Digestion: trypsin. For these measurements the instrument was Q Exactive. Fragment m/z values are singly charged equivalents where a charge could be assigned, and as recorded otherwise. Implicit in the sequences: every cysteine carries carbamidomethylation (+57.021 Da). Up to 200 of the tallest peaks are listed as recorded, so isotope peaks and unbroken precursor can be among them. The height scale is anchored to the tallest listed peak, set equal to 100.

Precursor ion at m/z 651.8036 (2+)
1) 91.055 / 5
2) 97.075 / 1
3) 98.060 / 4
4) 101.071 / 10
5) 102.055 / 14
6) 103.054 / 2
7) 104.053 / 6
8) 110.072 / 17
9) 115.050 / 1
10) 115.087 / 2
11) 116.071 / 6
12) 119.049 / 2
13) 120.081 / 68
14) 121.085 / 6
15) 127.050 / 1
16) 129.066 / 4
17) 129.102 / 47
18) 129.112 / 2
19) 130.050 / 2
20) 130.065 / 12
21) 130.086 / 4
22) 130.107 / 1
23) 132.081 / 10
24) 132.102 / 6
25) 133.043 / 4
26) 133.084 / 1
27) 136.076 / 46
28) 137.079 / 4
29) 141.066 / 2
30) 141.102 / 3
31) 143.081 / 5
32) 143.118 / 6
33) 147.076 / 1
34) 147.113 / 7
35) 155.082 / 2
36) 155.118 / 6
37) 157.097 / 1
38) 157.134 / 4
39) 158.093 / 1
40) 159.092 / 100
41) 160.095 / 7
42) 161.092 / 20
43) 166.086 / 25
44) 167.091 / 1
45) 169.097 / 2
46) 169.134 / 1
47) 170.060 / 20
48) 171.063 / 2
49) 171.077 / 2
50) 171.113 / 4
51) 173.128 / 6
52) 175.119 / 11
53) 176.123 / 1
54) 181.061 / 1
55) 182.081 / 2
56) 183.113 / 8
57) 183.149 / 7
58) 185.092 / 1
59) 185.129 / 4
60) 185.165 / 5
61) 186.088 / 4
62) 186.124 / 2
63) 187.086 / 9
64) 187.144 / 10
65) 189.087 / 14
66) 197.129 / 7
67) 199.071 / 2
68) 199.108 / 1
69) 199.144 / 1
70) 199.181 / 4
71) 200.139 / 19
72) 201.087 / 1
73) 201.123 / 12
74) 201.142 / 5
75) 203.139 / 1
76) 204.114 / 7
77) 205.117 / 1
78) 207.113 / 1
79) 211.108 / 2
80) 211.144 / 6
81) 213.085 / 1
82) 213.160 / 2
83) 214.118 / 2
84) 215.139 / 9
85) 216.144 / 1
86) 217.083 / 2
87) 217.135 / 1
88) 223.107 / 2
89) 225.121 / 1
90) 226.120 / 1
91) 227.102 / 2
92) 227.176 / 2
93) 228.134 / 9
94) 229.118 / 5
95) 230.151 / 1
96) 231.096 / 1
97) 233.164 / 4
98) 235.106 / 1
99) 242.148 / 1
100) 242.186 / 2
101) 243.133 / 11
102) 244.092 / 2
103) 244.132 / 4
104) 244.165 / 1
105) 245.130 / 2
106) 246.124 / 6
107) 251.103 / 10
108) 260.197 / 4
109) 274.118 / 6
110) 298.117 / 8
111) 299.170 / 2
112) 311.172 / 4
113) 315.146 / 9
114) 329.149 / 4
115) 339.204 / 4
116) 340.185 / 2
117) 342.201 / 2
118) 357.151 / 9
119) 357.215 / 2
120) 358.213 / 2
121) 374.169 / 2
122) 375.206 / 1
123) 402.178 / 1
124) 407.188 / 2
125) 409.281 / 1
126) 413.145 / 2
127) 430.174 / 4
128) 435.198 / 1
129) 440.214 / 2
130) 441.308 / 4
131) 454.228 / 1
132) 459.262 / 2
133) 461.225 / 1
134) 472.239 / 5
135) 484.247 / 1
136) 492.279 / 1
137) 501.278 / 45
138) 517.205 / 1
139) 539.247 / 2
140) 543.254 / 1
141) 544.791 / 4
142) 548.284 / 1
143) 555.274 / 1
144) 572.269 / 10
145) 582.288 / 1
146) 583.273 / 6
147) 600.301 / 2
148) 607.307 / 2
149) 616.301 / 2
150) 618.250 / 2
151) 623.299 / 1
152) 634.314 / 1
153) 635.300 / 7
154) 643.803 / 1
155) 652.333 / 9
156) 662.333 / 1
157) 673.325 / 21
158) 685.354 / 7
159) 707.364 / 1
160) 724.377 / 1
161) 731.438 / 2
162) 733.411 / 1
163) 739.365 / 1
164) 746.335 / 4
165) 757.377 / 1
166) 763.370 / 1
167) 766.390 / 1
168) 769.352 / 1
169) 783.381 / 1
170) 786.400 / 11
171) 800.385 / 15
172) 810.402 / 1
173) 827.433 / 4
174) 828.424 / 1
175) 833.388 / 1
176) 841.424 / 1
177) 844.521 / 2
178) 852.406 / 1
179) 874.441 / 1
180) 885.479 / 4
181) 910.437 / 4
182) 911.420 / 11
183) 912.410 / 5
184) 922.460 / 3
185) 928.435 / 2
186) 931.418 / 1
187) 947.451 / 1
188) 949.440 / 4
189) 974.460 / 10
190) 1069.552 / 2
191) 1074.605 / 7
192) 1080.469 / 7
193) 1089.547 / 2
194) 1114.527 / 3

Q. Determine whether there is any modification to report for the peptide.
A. No modifications to list.

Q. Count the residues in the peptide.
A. 10 residues.

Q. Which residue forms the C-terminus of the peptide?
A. Phenylalanine [F].

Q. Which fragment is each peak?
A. immonium Q at 101.071 | immonium F at 120.081 | immonium F 13C at 121.085 | immonium Y at 136.076 | immonium Y 13C at 137.079 | immonium W at 159.092 | immonium W 13C at 160.095 | a2 at 161.092 | y1 at 166.086 | y1 13C at 167.091 | b2-H2O at 171.077 | b2 at 189.087 | y2 at 329.149 | b3-H2O at 357.151 | internal-DLK at 357.215 | internal-SWQ at 402.178 | internal-WQD at 430.174 | internal-DLKD at 472.239 | internal-SWQD at 517.205 | internal-WQDL at 543.254 | y4 at 572.269 | b5 at 618.250 | y5 at 685.354 | y6 at 800.385 | b7-H2O at 841.424 | y7-H2O at 910.437 | y7-NH3 at 911.420 | y7 at 928.435 | b8 at 974.460 | y8 at 1114.527

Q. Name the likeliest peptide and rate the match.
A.
1) TSWQDLKDYF, near certain

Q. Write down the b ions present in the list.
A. b2, b5 and b8.